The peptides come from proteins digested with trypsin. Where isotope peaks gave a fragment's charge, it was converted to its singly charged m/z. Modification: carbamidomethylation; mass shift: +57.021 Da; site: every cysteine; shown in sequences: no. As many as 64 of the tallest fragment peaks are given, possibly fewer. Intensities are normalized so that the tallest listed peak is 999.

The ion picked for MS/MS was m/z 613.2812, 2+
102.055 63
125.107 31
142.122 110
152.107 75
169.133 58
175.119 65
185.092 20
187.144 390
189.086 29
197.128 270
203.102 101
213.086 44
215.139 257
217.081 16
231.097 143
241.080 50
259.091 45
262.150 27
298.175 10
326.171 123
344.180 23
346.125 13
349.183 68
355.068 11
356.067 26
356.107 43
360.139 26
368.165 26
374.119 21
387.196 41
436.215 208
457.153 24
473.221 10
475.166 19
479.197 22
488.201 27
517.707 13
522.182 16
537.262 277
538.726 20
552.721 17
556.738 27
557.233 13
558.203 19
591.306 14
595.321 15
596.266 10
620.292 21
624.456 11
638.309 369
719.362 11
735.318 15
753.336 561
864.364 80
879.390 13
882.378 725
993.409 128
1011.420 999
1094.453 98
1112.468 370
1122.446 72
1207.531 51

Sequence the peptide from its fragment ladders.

The precursor sits at m/z 613.2812 with charge 2+, so the neutral mass is 1224.548 Da.

y ladder, read from the C-terminal end, beginning with water plus a proton (19.018):
y1 175.119: +156.101 = R
y2 262.150: +87.031 = S
y3 349.183: +87.033 = S
y4 436.215: +87.032 = S
y5 537.262: +101.047 = T
y6 638.309: +101.047 = T
y7 753.336: +115.027 = D
y8 882.378: +129.042 = E
y9 1011.420: +129.042 = E
y10 1112.468: +101.048 = T
Last y -> MH+ (whole peptide): 113.09 = L/I

b series, N-terminal residue first, counted from a proton (1.007):
b2 215.139: +214.132 = a gap that may be L/I + T (this step gives no order)
b3 344.180: +129.041 = E
b4 473.221: +129.041 = E

The peptide comes out as LTEEDTTSSSR, calculated mass 1224.547 Da. The steps do not tell L from I, so the letters chosen there are not shown by the ladders.

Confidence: 99%
Annotated peaks:
1011.420  y9
882.378  y8
753.336  y7
187.144  a2
1112.468  y10
638.309  y6
537.262  y5
197.128  b2-18
215.139  b2
436.215  y4
231.097  internal TE
993.409  y9-18
326.171  b3-18
203.102  internal TT
1094.453  y10-18
864.364  y8-18
349.183  y3
175.119  y1
102.055  E immonium
241.080  internal EE-18
259.091  internal EE
213.086  internal TE-18
356.107  internal EED-18
189.086  internal TS
262.150  y2
556.738  y10(2+)
368.165  y7-18(2+)
360.139  internal TEE
344.180  b3
374.119  internal EED
185.092  internal TT-18
475.166  internal TEED
217.081  internal DT
735.318  y7-18
346.125  internal EDT
473.221  b4